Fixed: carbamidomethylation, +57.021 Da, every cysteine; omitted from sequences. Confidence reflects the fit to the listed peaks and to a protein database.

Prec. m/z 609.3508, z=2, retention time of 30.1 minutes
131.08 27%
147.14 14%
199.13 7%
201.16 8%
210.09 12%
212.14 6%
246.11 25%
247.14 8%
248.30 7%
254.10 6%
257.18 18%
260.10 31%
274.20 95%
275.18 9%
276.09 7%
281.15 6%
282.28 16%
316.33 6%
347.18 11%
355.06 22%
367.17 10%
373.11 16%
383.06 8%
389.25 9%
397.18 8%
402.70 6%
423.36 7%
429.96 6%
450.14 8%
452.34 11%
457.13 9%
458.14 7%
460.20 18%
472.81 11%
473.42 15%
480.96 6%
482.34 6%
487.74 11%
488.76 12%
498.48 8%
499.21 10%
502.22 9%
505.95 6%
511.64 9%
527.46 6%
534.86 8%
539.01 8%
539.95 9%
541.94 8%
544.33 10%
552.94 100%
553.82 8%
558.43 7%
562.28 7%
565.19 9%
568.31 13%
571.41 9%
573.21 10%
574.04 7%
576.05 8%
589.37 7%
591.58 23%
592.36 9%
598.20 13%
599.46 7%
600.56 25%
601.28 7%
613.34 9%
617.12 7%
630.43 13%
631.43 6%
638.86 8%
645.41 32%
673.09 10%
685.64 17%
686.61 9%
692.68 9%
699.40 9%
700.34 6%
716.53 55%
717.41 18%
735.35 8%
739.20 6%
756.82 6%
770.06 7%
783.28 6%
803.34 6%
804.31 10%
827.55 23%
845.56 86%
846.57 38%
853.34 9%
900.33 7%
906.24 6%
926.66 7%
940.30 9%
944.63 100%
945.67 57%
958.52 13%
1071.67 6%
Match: LCVEAGKISIK
Estimated probability: 99%
Modifications: only the fixed ones; Mass error: +1.7 ppm; Matched intensity: 56%; Cleavages seen: 10 of 10; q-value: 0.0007; Residues whose order the peaks leave open: none
Identified fragments: 147.14 = y1, 246.11 = a2, 260.10 = y2, 274.20 = b2, 347.18 = y3, 373.11 = b3, 423.36 = y8(2+), 460.20 = y4, 472.81 = y9(2+), 502.22 = b4, 552.94 = y10(2+), 571.41 = y5-17, 573.21 = b5, 600.56 = precursor-18(2+), 630.43 = b6, 631.43 = b6 isotope, 645.41 = y6, 716.53 = y7, 717.41 = y7 isotope, 827.55 = y8-18, 845.56 = y8, 846.57 = y8 isotope, 926.66 = y9-18, 944.63 = y9, 945.67 = y9 isotope, 958.52 = b9, 1071.67 = b10

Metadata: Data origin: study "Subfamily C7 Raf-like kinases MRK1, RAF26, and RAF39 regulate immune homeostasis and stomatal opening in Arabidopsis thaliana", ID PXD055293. The sample derives from Arabidopsis thaliana. Sample details: extract: anti-GFP immunoprecipitation. Digestion enzyme: trypsin. The mass spectrometer was Orbitrap Fusion. Fragment tolerance: 0.5 m/z.